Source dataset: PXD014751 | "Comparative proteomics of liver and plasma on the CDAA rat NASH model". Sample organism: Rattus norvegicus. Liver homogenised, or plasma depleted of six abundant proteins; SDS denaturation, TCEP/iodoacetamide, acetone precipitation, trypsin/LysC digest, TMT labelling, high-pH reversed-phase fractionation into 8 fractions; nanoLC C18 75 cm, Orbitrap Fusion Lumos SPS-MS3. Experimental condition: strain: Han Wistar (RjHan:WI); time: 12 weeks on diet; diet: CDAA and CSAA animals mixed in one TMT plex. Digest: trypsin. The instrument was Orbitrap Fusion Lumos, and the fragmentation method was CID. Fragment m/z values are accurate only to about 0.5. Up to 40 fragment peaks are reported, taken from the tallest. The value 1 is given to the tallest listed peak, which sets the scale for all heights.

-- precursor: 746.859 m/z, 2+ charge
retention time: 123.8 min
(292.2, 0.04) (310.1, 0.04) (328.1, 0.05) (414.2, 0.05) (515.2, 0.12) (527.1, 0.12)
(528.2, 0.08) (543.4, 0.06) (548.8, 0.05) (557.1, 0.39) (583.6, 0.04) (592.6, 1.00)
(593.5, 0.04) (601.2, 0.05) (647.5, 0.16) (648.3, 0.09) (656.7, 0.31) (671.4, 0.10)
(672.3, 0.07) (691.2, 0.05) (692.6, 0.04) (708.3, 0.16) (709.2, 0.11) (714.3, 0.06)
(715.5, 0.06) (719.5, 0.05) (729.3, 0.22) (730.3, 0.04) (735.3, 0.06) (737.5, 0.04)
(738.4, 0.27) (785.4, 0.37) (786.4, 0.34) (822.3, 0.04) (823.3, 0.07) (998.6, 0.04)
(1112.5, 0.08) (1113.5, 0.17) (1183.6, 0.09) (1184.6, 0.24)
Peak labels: 292.2 y2-H2O, 310.1 y2, 414.2 b2, 515.2 a3, 543.4 b3, 671.4 b4, 691.2 y6-NH3, 708.3 y6, 785.4 b5, 822.3 y7, 1112.5 b8, 1183.6 b9
Sequences that fit:
1) [TMT6plex]-ALEQNPDDAQY 99%
Modified residues: a TMT 6/10/11-plex tag on the N-terminus
Elemental formula: C61[13C]4H98N15[15N]O24
Theoretical neutral mass: 1491.7044 Da
Explained intensity: 22%
Backbone bonds with an ion: 6 of 10
From protein: Protein SGT1 homolog (Sugt1, B0BN85)
Position in protein: 37-47
Protein's organism: Rattus norvegicus
Termini: one end was not made by the enzyme
Order not fixed by the main ion series: A1-L2, P6-D8, Q10-Y11